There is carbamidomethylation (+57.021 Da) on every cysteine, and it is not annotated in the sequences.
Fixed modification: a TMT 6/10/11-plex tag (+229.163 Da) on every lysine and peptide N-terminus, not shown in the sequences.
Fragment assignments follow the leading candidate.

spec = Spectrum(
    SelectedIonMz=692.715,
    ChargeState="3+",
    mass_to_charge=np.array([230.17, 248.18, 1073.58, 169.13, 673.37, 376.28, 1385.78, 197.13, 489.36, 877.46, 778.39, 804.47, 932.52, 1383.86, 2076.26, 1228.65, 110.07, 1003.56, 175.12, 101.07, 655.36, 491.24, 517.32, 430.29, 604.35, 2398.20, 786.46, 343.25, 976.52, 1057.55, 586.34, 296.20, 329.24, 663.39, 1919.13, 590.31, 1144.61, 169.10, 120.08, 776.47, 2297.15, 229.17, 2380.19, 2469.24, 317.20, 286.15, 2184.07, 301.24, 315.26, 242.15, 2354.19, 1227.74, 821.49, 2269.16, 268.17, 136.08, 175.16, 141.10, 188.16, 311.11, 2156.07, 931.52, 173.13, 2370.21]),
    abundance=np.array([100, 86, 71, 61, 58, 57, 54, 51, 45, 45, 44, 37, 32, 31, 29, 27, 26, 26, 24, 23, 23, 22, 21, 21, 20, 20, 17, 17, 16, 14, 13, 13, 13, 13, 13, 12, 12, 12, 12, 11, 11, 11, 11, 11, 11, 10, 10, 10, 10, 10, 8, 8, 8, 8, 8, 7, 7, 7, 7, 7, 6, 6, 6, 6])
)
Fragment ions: y1 +R = 175.12, y4 +GMQ = 491.24, y5 +V = 590.31, y7 +ST = 778.39, y8 +V = 877.46, y9 +V = 976.52, y10 +P = 1073.58, y11 +A = 1144.61, b1 +S = 317.20, b2 +L = 430.29, b3 +S = 517.32, b4 +S = 604.35, b6 +SL = 804.47, b7 +Q = 932.52, b8 +A = 1003.56, b12 = 1385.78, y2-NH3 = 286.15, b4-H2O = 586.34, b5-H2O = 673.37, b6-H2O = 786.46, a6 = 776.47, APV internal = 268.17, PVV internal = 296.20, immonium Q = 101.07, cleaved tag = 230.17
Proposed sequence: SLSSSLQAPVVSTVGMQR - near certain, 99%
Chemical formula: C85[13C]4H155N24[15N]O29S
Order taken from the database: S5-L6, G15-Q17

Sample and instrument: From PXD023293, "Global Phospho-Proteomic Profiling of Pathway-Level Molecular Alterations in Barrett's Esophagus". Species: Homo sapiens. Experimental condition: material: esophageal biopsy; multiplexed: Barrett's esophagus, paired adjacent normal and non-Barrett's control biopsies. Digested with trypsin. Note that the instrument was Q Exactive HF-X. Multiply charged fragments may be listed at their singly charged m/z, since the data were charge-deconvoluted.